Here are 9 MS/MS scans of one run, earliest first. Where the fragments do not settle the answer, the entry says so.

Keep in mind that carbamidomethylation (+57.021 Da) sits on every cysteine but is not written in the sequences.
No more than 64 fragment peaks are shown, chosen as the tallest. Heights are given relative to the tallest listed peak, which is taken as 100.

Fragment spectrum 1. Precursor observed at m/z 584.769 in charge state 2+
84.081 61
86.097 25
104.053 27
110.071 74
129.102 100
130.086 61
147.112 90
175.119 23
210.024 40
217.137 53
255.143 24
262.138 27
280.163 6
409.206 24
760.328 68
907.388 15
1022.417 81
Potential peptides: {"MLERDDFDK": "85%"}
From protein: Tyrosine--tRNA ligase (tyrS, Q88QQ2)
Taxon: Pseudomonas putida
Measured neutral mass: 1167.523 Da
Fragment ions:
84.081 61 immonium K-NH3
86.097 25 immonium L/I
104.053 27 immonium M
110.071 74 unassigned
129.102 100 y1-H2O
130.086 61 y1-NH3
147.112 90 y1
175.119 23 unassigned
210.024 40 unassigned
217.137 53 a2
255.143 24 unassigned
262.138 27 y2
280.163 6 unassigned
409.206 24 y3
760.328 68 b6
907.388 15 b7
1022.417 81 b8

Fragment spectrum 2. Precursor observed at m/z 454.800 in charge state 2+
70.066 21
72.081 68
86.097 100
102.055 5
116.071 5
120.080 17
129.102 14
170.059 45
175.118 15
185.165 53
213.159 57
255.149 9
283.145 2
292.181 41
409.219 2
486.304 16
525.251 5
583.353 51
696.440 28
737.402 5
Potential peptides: {"IVLPPLTR": "80%"}
Measured neutral mass: 907.585 Da
Fragment ions:
70.066 21 immonium P
72.081 68 immonium V
86.097 100 immonium L/I
102.055 5 unassigned
116.071 5 unassigned
120.080 17 unassigned
129.102 14 unassigned
170.059 45 unassigned
175.118 15 y1
185.165 53 a2
213.159 57 b2
255.149 9 unassigned
283.145 2 unassigned
292.181 41 y5^2
409.219 2 unassigned
486.304 16 y4
525.251 5 unassigned
583.353 51 y5
696.440 28 y6
737.402 5 unassigned

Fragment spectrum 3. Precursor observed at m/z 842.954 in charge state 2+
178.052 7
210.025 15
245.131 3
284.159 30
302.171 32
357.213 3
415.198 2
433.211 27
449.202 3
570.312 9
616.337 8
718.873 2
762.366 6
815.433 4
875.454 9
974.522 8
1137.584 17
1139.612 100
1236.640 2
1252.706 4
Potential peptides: {"STLMIPVQAQGGLGQGK": "90%"}
From protein: Alpha-2-macroglobulin (yfhM, Q88QC4)
Taxon: Pseudomonas putida
Measured neutral mass: 1683.893 Da
Fragment ions:
178.052 7 unassigned
210.025 15 unassigned
245.131 3 LM internal
284.159 30 b3-H2O
302.171 32 b3
357.213 3 unassigned
415.198 2 b4-H2O
433.211 27 b4
449.202 3 unassigned
570.312 9 y12^2
616.337 8 y7
718.873 2 unassigned
762.366 6 unassigned
815.433 4 y9
875.454 9 unassigned
974.522 8 unassigned
1137.584 17 unassigned
1139.612 100 y12
1236.640 2 unassigned
1252.706 4 y13
Likely also present: FTAEVYVLSKEEGGR (2+, m/z 842.93): b4 449.202, y8 875.454, y9 974.522, y10 1137.584

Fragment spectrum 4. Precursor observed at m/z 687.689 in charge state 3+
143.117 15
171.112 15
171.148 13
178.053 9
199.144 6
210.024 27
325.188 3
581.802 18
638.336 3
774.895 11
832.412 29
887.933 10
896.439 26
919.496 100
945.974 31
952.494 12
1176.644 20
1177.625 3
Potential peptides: {"AVVQDEAWREQQLYLGR": "90%"}
From protein: Urea amidolyase-related protein (PP_4575, Q88E91)
Taxon: Pseudomonas putida
Measured neutral mass: 2060.045 Da
Fragment ions:
143.117 15 a2
171.112 15 b2
171.148 13 unassigned
178.053 9 unassigned
199.144 6 unassigned
210.024 27 unassigned
325.188 3 unassigned
581.802 18 unassigned
638.336 3 unassigned
774.895 11 y12^2
832.412 29 y13^2
887.933 10 y14-NH3^2
896.439 26 y14^2
919.496 100 unassigned
945.974 31 y15^2
952.494 12 unassigned
1176.644 20 unassigned
1177.625 3 unassigned

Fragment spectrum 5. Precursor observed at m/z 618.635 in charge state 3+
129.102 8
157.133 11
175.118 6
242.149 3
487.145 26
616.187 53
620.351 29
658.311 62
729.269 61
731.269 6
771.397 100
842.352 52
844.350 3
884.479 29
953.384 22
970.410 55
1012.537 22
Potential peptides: none found
Measured neutral mass: 1852.883 Da

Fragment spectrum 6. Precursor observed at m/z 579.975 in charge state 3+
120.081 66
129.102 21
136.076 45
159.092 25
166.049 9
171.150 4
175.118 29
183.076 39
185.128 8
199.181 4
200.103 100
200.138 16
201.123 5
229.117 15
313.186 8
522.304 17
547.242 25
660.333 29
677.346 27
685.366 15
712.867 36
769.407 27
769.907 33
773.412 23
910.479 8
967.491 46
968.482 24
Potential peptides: no confident match
Measured neutral mass: 1736.903 Da

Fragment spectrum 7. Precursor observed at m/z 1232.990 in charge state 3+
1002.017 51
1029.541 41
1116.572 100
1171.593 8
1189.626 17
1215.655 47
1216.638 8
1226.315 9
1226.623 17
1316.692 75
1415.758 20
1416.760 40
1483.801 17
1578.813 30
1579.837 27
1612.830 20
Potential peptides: unidentified
Measured neutral mass: 3695.948 Da

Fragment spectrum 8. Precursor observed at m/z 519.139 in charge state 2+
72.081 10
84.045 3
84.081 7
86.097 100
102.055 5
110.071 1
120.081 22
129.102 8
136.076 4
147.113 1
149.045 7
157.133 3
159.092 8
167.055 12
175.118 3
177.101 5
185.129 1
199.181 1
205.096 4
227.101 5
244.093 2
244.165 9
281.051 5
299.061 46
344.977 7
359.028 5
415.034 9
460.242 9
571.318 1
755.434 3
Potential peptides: unassigned
Measured neutral mass: 1036.263 Da

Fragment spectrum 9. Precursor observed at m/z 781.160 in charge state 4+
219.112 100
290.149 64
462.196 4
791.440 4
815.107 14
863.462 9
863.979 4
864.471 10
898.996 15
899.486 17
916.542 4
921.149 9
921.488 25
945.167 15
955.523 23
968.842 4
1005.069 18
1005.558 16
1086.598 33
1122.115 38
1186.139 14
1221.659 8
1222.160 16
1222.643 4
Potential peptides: {"FAAAGDFAQAYVIAHEIGHHVQTLLGVSAK": "90%"}
From protein: Zinc metalloprotease (ypfJ, Q88E11)
Taxon: Pseudomonas putida
Measured neutral mass: 3120.611 Da
Fragment ions:
219.112 100 b2
290.149 64 b3
462.196 4 DFAQ internal
791.440 4 unassigned
815.107 14 unassigned
863.462 9 y16^2
863.979 4 unassigned
864.471 10 unassigned
898.996 15 y17^2
899.486 17 unassigned
916.542 4 y9
921.149 9 y26^3
921.488 25 y26^3 isotope
945.167 15 unassigned
955.523 23 y18^2
968.842 4 b28^3
1005.069 18 y19^2
1005.558 16 unassigned
1086.598 33 y20^2
1122.115 38 y21^2
1186.139 14 y22^2
1221.659 8 y23^2
1222.160 16 y23^2 isotope
1222.643 4 unassigned

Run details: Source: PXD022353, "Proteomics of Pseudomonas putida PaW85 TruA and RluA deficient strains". The sample material stems from Pseudomonas putida KT2440. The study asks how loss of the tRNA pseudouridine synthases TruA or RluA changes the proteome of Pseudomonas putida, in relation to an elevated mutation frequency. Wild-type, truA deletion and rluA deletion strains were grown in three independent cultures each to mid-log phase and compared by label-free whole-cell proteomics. Recorded for this sample: strain: PaW85 (KT2440 isogenic); material: whole cells; genotype: rluA deletion; medium: M9 glucose + casamino acids; time: mid-log phase. Proteins were cut into peptides with trypsin. The spectra were recorded on LTQ Orbitrap XL.